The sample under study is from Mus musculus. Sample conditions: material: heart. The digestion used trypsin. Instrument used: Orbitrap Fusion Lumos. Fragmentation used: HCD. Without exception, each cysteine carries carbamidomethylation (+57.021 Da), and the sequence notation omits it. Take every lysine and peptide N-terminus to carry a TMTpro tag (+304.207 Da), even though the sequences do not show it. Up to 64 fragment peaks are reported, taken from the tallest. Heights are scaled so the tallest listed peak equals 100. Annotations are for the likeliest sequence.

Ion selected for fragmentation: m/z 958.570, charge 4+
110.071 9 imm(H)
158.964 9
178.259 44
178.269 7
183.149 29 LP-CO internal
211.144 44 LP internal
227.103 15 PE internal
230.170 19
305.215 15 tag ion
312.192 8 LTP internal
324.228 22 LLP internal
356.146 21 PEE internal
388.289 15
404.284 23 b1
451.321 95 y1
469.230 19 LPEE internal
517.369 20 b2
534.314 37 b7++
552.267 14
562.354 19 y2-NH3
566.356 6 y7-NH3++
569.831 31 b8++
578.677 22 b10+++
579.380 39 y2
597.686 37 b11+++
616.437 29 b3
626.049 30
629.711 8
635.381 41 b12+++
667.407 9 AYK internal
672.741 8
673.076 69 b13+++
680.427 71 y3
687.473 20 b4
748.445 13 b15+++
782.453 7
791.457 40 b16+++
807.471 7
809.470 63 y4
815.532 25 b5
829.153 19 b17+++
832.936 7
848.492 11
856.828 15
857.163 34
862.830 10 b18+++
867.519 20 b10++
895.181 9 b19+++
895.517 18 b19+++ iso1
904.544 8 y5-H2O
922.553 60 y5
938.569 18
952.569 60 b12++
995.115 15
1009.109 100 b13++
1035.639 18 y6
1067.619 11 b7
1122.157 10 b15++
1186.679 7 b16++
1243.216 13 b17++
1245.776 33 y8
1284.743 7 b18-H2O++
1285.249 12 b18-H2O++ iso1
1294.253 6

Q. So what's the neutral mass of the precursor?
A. Multiplying (m/z − 1.00728) by 4 gives a neutral mass of 3830.251 Da.

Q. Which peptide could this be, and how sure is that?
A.
- VLVAQHDAYKGLLPEELTPLILETQK (prob. 0.99)

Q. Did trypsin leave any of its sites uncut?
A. After K10; 1 in total.

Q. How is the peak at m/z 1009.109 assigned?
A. m/z 1009.109, ion b13++, the first 13 residues (VLVAQHDAYKGLL), charge 2+.

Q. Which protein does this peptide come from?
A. Electron transfer flavoprotein subunit alpha, mitochondrial (Etfa, Q99LC5), residues 76 to 101.